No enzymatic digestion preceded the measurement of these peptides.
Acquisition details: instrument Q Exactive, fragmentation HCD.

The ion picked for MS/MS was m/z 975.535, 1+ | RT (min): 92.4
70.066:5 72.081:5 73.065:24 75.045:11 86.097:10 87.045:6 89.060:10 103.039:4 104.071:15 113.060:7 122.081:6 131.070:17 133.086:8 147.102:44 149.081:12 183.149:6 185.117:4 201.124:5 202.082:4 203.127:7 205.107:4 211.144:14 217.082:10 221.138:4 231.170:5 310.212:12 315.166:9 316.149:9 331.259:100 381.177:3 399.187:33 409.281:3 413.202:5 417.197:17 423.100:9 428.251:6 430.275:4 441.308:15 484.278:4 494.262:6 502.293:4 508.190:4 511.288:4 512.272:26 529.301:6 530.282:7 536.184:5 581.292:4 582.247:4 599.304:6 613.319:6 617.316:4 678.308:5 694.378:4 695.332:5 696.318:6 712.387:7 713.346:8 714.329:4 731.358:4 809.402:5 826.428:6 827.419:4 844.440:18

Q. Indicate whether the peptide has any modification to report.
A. No, none to report.

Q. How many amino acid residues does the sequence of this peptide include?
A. Peptide length = 9 residues.

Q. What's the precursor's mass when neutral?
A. Take the m/z, subtract 1.00728, multiply what remains by 1, and you get 974.528 Da.

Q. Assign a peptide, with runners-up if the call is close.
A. SEVTISNLL (confidence 0.98)

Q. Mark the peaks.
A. 72.081 imm. V | 86.097 imm. L/I | 217.082 b2 | 315.166 internal-ISN | 316.149 b3 | 399.187 b4-H2O | 417.197 b4 | 428.251 y4-H2O | 512.272 b5-H2O | 530.282 b5 | 599.304 b6-H2O | 617.316 b6 | 713.346 b7-H2O | 714.329 b7-NH3 | 731.358 b7 | 826.428 b8-H2O | 827.419 b8-NH3 | 844.440 b8

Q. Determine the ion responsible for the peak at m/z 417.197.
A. It is b4 at m/z 417.197: the first 4 residues (SEVT), charge 1+.

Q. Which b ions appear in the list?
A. b2, b3, b4, b5, b6, b7 and b8.

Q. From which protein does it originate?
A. HEAT repeat-containing protein 1 (HEATR1, Q9H583), residues 550 to 558.